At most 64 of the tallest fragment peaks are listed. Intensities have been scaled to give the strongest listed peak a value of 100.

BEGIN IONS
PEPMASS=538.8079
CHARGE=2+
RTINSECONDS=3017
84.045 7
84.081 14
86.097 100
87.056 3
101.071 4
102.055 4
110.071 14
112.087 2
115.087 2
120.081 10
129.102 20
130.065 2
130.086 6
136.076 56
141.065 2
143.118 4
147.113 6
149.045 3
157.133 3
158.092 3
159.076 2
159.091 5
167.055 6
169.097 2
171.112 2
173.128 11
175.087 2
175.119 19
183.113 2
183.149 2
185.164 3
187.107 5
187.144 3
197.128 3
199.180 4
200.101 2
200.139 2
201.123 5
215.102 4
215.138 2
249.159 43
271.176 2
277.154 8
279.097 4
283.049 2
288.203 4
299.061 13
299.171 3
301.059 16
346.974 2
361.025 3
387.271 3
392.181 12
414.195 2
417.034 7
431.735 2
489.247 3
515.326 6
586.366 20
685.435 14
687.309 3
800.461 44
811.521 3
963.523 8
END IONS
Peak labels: {"84.045": "imm Q-NH3", "86.097": "imm L/I", "101.071": "imm Q", "112.087": "imm R-NH3", "136.076": "imm Y", "143.118": "internal VA-CO", "158.092": "y1-NH3", "171.112": "internal VA", "175.119": "y1", "187.107": "internal DV-CO", "200.101": "internal AQ", "215.102": "internal DV", "249.159": "a2", "271.176": "y2-NH3", "277.154": "b2", "279.097": "internal YD", "288.203": "y2", "299.171": "internal VAQ", "387.271": "y3", "392.181": "b3", "414.195": "internal DVAQ", "515.326": "y4", "586.366": "y5", "685.435": "y6", "800.461": "y7", "963.523": "y8"}
Best match: LYDVAQVIR
Confidence: near certain
Modified residues: none; Chemical formula: C49H81N13O14; Cleavages seen: 8 of 8; Precursor neutral mass: 1075.601 Da

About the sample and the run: Sample from Moorella thermoacetica ATCC 39073. Experimental condition: strain: ATCC 39073; material: spores; treatment: sporulation at 55 °C; medium: meat liver agar; extract: total spore protein extract. The digest was prepared with trypsin. Acquired on Exactive Plus with HCD.